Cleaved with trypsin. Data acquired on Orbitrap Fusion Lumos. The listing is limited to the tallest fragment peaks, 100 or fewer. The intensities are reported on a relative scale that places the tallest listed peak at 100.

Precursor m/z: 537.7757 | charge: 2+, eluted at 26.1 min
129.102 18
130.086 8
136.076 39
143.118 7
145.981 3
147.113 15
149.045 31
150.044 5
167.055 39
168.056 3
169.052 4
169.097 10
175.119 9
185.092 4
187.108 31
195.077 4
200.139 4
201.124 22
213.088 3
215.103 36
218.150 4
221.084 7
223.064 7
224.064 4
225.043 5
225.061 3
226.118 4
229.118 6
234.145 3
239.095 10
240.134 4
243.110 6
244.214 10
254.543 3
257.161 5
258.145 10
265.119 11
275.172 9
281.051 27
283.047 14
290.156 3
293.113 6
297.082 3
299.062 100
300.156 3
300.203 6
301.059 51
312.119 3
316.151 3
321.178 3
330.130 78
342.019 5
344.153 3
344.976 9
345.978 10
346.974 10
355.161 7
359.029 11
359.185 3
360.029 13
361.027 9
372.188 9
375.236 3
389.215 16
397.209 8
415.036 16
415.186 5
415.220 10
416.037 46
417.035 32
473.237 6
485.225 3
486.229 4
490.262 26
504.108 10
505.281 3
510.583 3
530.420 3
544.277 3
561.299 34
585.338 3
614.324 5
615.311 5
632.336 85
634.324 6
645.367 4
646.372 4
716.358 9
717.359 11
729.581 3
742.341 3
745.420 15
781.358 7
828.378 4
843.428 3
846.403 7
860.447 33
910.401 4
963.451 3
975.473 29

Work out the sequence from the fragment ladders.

The precursor ion at m/z 537.7757 carries charge 2+, so its neutral mass is 1073.537 Da.

Series: y; read from: C-terminus; start: water plus a proton (19.018):
y1 147.113: +128.095 = K
y2 275.172: +128.059 = Q
y3 389.215: +114.043 = N
y4 490.262: +101.047 = T
y5 561.299: +71.037 = A
y6 632.336: +71.037 = A
y7 745.420: +113.084 = L/I
y8 860.447: +115.027 = D
y9 975.473: +115.026 = D
What is left from the last y ion to MH+: 99.07 = V

b-ion series, N-terminus onward, starting at 1.007 (a proton):
b2 215.103: +214.096 = a gap that may be D + V (this step gives no order)
b3 330.130: +115.027 = D

The match is VDDIAATNQK (calculated mass 1073.535 Da). The mass differences alone cannot distinguish L from I.

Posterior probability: 99%
Assignments: 129.102 (y1-18) | 130.086 (y1-17) | 147.113 (y1) | 187.108 (a2) | 215.103 (b2) | 257.161 (y2-18) | 258.145 (y2-17) | 275.172 (y2) | 300.156 (int(DIA)) | 312.119 (b3-18) | 330.130 (b3) | 344.153 (int(TNQ)) | 372.188 (y3-17) | 389.215 (y3) | 473.237 (y4-17) | 490.262 (y4) | 544.277 (y5-17) | 561.299 (y5) | 614.324 (y6-18) | 615.311 (y6-17) | 632.336 (y6) | 745.420 (y7) | 843.428 (y8-17) | 860.447 (y8) | 975.473 (y9)